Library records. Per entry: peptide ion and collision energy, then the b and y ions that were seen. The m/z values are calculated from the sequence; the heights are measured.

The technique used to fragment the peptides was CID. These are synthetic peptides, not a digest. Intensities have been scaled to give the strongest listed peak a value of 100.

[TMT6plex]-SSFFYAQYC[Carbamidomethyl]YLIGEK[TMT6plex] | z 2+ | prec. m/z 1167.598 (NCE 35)
	376.276 <38> [y1]
	404.234 <10> [b2]
	505.318 <17> [y2]
	551.303 <33> [b3]
	562.340 <100> [y3]
	637.836 <2> [y8^2]
	675.424 <46> [y4]
	698.371 <63> [b4]
	701.866 <2> [y9^2]
	737.384 <3> [y10^2]
	788.508 <33> [y5]
	818.916 <5> [y11^2]
	861.434 <76> [b5]
	892.450 <11> [y12^2]
	932.472 <58> [b6]
	951.571 <35> [y6]
	1009.500 <6> [y14^2]
	1060.530 <71> [b7]
	1111.602 <66> [y7]
	1223.593 <43> [b8]
	1274.665 <78> [y8]
	1383.624 <28> [b9]
	1402.724 <46> [y9]
	1473.761 <79> [y10]
	1546.687 <30> [b10]
	1636.824 <48> [y11]
	1659.771 <61> [b11]
	1772.856 <65> [b12]
	1783.893 <22> [y12]
	1829.877 <9> [b13]
	1930.961 <6> [y13]
	1958.920 <12> [b14]

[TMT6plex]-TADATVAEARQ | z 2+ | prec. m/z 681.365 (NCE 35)
	303.178 <5> [y2]
	331.218 <8> [b1]
	374.215 <48> [y3]
	387.709 <1> [y7^2]
	402.255 <8> [b2]
	480.741 <1> [y9^2]
	503.257 <4> [y4]
	516.259 <3> [y10^2]
	517.282 <100> [b3]
	574.294 <6> [y5]
	588.319 <19> [b4]
	608.330 <48> [b10^2]
	673.363 <64> [y6]
	689.367 <11> [b5]
	774.410 <8> [y7]
	788.435 <23> [b6]
	845.448 <93> [y8]
	859.472 <16> [b7]
	960.474 <14> [y9]
	988.515 <50> [b8]
	1031.512 <16> [y10]
	1059.552 <10> [b9]

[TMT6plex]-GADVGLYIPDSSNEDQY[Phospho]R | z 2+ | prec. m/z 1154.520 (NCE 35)
	358.229 <2> [b2]
	473.256 <30> [b3]
	546.207 <12> [y3]
	572.324 <11> [b4]
	629.346 <12> [b5]
	661.234 <6> [y4]
	742.430 <24> [b6]
	790.277 <1> [y5]
	840.351 <1> [y13^2]
	868.862 <1> [y14^2]
	904.320 <6> [y6]
	905.493 <60> [b7]
	918.396 <1> [y15^2]
	975.909 <2> [y16^2]
	991.352 <7> [y7]
	1018.577 <100> [b8]
	1078.384 <66> [y8]
	1115.630 <27> [b9]
	1193.411 <10> [y9]
	1230.657 <54> [b10]
	1290.463 <83> [y10]
	1317.689 <2> [b11]
	1403.547 <14> [y11]
	1404.721 <6> [b12]
	1518.764 <2> [b13]
	1566.611 <12> [y12]
	1647.806 <4> [b14]
	1679.695 <3> [y13]
	1736.716 <9> [y14]
	1762.833 <14> [b15]
	1835.785 <15> [y15]
	1890.892 <1> [b16]
	1950.812 <1> [y16]

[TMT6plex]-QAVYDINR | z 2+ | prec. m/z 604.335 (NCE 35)
	175.119 <3> [y1]
	289.162 <1> [y2]
	358.229 <11> [b1]
	402.246 <73> [y3]
	429.266 <9> [b2]
	517.273 <5> [y4]
	528.334 <16> [b3]
	680.336 <6> [y5]
	691.398 <7> [b4]
	779.405 <5> [y6]
	806.425 <100> [b5]
	850.442 <17> [y7]
	919.509 <8> [b6]
	1033.552 <9> [b7]